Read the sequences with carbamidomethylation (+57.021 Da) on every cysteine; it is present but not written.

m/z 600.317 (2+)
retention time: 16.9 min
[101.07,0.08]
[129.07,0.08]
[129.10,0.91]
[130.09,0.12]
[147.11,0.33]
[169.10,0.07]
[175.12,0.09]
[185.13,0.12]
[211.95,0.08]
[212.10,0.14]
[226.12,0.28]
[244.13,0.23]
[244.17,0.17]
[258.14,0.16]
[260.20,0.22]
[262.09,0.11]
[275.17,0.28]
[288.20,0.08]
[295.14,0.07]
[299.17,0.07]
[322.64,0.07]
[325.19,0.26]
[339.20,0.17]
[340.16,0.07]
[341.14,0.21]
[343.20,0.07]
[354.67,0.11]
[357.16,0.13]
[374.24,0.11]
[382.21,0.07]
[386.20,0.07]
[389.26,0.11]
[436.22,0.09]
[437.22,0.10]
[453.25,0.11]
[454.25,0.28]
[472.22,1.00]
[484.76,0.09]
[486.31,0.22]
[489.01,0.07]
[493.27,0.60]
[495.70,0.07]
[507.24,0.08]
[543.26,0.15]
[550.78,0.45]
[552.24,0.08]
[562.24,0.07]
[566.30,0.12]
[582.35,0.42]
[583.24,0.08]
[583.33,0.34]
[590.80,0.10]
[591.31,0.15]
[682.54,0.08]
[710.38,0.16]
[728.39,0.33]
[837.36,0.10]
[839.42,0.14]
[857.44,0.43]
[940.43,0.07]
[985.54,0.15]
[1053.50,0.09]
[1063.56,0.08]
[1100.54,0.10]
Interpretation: VDKEEPQNLK (prob. 0.99)
Mods: none
Matched intensity: 43%
Bond coverage: 7 of 9
Fragment assignments: immonium Q at 101.07, y1-H2O at 129.10, y1-NH3 at 130.09, y1 at 147.11, y2 at 260.20, b3-H2O at 325.19, PQN internal at 340.16, b3 at 343.20, y3 at 374.24, PQNL internal at 453.25, y8-NH3^2+ at 484.76, y8^2+ at 493.27, y9^2+ at 550.78, prec-H2O^2+ at 591.31, y6-H2O at 710.38, y6 at 728.39, y7-H2O at 839.42, y7 at 857.44, b8 at 940.43, y8 at 985.54, y9 at 1100.54

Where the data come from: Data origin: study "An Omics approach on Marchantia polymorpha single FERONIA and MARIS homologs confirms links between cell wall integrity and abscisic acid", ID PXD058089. The sample originates from Marchantia polymorpha. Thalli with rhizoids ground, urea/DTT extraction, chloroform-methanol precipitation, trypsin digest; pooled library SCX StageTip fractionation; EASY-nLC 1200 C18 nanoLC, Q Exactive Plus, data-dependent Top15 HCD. Sample conditions: run type: fraction series; material: thallus with rhizoids; pooled conditions: Tak-1, Tak-2, Mpfer-1, Mpmri-1; extract: strong cation exchange fractionation; fraction: SCX fraction 5. enzyme=trypsin. The mass spectrometer used was Q Exactive Plus, with HCD as the fragmentation method.